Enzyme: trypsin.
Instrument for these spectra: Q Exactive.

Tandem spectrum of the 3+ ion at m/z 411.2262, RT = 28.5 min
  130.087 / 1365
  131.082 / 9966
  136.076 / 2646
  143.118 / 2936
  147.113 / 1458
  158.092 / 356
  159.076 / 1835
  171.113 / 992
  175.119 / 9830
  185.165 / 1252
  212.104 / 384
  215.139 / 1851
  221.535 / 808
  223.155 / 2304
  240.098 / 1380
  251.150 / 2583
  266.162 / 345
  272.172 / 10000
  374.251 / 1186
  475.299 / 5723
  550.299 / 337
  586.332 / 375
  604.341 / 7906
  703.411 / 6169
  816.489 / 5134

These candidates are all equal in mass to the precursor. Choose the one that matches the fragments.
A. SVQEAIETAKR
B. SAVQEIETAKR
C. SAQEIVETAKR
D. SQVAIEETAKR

Choose C, SAQEIVETAKR.

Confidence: very high, 99%
Fragment ions: 131.082 (a2), 175.119 (y1), 604.341 (y5), 703.411 (y6), 475.299 (y4), 816.489 (y7), 159.076 (b2), 374.251 (y3), 586.332 (y5-H2O), 158.092 (y1-NH3)